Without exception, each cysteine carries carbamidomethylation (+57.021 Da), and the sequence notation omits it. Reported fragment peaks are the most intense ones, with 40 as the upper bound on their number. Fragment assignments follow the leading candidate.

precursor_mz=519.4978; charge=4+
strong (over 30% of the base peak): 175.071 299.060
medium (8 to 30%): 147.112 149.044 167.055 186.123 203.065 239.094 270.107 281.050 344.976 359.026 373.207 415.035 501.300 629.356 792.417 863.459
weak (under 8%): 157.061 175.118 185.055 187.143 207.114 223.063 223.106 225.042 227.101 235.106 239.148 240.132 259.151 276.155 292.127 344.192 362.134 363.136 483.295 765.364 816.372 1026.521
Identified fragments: 147.112 is y1 +K | 276.155 is y2 +E | 373.207 is y3 +P | 501.300 is y4 +K | 629.356 is y5 +Q | 792.417 is y6 +Y | 863.459 is y7 +A | 1026.521 is y8 +Y | 765.364 is y13^2 | 203.065 is b2 +DS | 223.106 is b5^2 +GGK | 483.295 is y4-H2O | 185.055 is b2-H2O | 175.071 is a2 | 270.107 is int(PGD) | 344.192 is int(GGKT)
Proposed sequence: DSGGKTPGDFSYAYQKPEK
Certainty: almost certain
Calculated monoisotopic mass: 2073.9643 Da; Intensity explained: 38%; Bond coverage: 11 of 18

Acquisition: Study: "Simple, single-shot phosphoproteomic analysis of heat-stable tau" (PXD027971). The study covers Macaca mulatta and Rattus norvegicus. Experimental condition: material: dorsolateral prefrontal cortex; time: 15.5 years of age; age group: young; extract: heat-stable fraction, TiO2 phosphopeptide enrichment. The proteins were cleaved with trypsin. The instrument was Q Exactive.